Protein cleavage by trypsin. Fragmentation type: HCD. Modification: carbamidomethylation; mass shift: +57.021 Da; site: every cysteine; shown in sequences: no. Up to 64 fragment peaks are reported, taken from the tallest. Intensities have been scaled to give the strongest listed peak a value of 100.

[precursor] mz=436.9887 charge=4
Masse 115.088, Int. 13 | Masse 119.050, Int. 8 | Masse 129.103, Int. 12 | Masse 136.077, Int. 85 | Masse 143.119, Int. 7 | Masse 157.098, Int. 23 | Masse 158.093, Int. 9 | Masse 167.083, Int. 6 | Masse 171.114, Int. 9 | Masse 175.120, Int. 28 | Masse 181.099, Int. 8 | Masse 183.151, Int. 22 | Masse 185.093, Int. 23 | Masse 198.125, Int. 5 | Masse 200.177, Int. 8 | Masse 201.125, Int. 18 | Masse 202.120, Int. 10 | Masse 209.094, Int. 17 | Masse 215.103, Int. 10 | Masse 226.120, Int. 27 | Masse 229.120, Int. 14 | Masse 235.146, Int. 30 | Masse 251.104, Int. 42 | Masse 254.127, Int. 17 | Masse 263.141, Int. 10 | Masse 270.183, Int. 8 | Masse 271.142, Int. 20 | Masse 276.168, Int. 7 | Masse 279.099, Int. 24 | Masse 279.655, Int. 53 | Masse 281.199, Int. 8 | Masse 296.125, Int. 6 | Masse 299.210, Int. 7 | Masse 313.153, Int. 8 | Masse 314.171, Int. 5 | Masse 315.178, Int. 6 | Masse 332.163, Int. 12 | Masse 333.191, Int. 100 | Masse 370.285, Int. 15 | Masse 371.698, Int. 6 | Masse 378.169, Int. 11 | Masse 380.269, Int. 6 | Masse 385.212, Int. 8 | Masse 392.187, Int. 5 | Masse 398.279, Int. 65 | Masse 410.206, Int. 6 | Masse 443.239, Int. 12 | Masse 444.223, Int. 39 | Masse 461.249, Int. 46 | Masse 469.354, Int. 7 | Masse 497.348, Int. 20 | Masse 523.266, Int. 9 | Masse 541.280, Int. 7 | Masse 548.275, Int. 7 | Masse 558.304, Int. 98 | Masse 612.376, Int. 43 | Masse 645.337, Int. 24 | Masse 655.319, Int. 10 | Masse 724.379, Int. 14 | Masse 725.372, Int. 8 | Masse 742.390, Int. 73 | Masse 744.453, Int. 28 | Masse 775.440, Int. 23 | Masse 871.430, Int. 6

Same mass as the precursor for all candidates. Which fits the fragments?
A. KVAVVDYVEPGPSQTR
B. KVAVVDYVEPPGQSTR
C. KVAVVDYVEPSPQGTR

KVAVVDYVEPSPQGTR, option C. The matched b and y ions number 11 for A, 12 for B and 15 for C.

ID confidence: 0.99
Annotated peaks: 136.077 = imm. Y, 143.119 = int VA-CO, 157.098 = int PS-CO, 158.093 = y1-NH3, 167.083 = int PS-H2O, 171.114 = int VA, 175.120 = y1, 185.093 = int PS, 198.125 = int PQ-CO, 200.177 = a2, 201.125 = int VE-CO, 215.103 = int VD, 226.120 = int PQ, 229.120 = int VE, 235.146 = int YV-CO, 251.104 = int DY-CO, 263.141 = int YV, 270.183 = int VAV, 271.142 = y5-NH3^2, 276.168 = y2, 279.099 = int DY, 279.655 = y5^2, 281.199 = b3-H2O, 299.210 = b3, 313.153 = int SPQ, 314.171 = int VVD, 315.178 = y3-H2O, 333.191 = y3, 370.285 = a4, 371.698 = y7^2, 378.169 = int VDY, 380.269 = b4-H2O, 385.212 = int AVVD, 392.187 = int YVE, 398.279 = b4, 410.206 = int PSPQ, 443.239 = y4-H2O, 444.223 = y4-NH3, 461.249 = y4, 469.354 = a5, 497.348 = b5, 541.280 = y5-NH3, 558.304 = y5, 612.376 = b6, 645.337 = y6, 724.379 = y7-H2O, 742.390 = y7, 775.440 = b7, 871.430 = y8